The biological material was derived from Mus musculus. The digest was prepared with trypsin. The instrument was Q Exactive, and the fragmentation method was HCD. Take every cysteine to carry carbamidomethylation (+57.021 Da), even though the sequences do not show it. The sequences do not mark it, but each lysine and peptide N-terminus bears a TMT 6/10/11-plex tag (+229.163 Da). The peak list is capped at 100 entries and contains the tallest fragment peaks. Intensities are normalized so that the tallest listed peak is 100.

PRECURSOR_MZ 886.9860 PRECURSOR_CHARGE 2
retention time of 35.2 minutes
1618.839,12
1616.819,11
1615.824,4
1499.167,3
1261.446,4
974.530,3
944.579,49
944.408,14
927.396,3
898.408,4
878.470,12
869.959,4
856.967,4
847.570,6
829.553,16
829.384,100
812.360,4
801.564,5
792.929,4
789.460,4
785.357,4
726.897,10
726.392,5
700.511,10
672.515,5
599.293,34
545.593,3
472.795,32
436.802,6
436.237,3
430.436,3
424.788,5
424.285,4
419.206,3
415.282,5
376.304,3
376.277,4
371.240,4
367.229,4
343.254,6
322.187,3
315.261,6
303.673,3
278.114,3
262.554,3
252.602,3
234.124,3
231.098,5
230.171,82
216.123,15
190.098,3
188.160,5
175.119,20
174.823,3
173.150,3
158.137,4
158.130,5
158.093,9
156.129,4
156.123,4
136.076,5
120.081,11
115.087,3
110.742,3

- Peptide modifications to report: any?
  Yes, list deamidation on N4.

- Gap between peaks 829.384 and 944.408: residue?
  The gap amounts to 115.024; the matching residue is asparagine (N) with deamidation at residue mass 115.027.

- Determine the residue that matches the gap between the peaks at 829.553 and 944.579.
  The separation is 115.026, consistent with asparagine (N) with deamidation at residue mass 115.027.

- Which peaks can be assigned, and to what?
  120.081 → immonium F
136.076 → immonium Y
158.093 → y1-NH3
175.119 → y1
230.171 → tag ion
231.098 → internal-TE
278.114 → internal-YN
315.261 → a1
322.187 → y2
343.254 → b1
419.206 → y3-NH3
599.293 → y4
672.515 → a2
700.511 → b2
726.392 → b8^2
801.564 → a3
812.360 → y6-NH3
829.384 → y6
829.553 → b3
878.470 → p-NH3^2
944.408 → y7
944.579 → b4

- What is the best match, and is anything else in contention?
  LKEN(+0.98)TEYNFR
Assignment confidence: secure, 99%

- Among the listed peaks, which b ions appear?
  b1, b2, b3, b4 and b8.

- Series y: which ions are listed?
  y1, y2, y4, y6 and y7.